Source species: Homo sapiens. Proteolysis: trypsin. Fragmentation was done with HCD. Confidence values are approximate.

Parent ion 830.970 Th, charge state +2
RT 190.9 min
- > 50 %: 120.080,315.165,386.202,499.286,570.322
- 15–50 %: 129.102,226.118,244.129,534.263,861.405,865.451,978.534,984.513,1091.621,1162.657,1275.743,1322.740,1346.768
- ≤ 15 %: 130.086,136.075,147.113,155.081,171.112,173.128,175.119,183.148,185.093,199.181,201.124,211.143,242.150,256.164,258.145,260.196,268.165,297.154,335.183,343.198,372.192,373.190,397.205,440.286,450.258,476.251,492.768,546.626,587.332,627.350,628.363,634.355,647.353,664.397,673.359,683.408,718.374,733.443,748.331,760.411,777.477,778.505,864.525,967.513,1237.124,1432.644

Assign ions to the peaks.
147.113 is y1 +K, 397.205 is y3 +SY, 534.263 is y4 +H, 647.353 is y5 +I, 865.451 is y7 +FA, 978.534 is y8 +L, 1091.621 is y9 +L, 1162.657 is y10 +A, 1275.743 is y11 +L, 1346.768 is y12 +A, 244.129 is b2 +[+43.0058]-TV, 315.165 is b3 +A, 386.202 is b4 +A, 499.286 is b5 +L, 570.322 is b6 +A, 683.408 is b7 +L, 129.102 is y1-H2O, 130.086 is y1-NH3, 226.118 is b2-H2O, 297.154 is b3-H2O, 171.112 is int. VA, 242.150 is int. VAA, 256.164 is int. AAL, 120.080 is imm F, 136.075 is imm Y

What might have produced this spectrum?
[+43.0058]-TVAALALLFAIHSYK
Estimated probability: 0.99

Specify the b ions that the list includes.
b2, b3, b4, b5, b6 and b7.

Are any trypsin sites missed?
None were missed.

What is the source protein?
Structural maintenance of chromosomes protein 1A (SMC1A, Q14683), residues 1134 to 1148.